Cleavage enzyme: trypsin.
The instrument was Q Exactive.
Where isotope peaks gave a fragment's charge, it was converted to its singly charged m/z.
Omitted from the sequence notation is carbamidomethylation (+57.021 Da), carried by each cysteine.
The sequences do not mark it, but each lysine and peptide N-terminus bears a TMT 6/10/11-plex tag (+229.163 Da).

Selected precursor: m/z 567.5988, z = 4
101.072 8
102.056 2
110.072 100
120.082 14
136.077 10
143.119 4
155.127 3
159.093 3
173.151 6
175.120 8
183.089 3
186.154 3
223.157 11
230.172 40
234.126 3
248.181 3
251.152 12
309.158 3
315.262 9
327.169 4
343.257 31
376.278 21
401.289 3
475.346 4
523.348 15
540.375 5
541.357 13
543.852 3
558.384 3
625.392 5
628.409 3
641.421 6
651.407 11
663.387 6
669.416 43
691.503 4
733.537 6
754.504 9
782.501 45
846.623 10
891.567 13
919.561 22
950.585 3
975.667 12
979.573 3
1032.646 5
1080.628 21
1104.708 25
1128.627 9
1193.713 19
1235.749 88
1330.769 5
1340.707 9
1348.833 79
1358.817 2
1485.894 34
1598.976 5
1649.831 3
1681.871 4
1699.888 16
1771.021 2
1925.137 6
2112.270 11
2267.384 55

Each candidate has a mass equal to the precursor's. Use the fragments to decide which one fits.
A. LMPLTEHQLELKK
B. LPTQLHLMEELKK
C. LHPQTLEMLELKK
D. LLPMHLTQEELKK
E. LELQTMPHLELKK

Pick B, LPTQLHLMEELKK. Counting the matched b and y ions gives 6 for A, 16 for B, 8 for C, 7 for D and 6 for E.

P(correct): 0.99
Labelled peaks: immonium Q at 101.072, immonium E at 102.056, immonium H at 110.072, internal LH-CO at 223.157, tag ion at 230.172, internal LH at 251.152, internal PTQ-H2O at 309.158, a1 at 315.262, internal PTQ at 327.169, b1 at 343.257, y1 at 376.278, b3-H2O at 523.348, b3 at 541.357, y5-H2O++ at 543.852, a4 at 641.421, b4-H2O at 651.407, b4 at 669.416, y2 at 733.537, a5 at 754.504, b5 at 782.501, y3 at 846.623, a6 at 891.567, b6 at 919.561, y4 at 975.667, b7 at 1032.646, y5 at 1104.708, y6 at 1235.749, y7 at 1348.833, y8 at 1485.894, y9 at 1598.976, y12 at 1925.137, p at 2267.384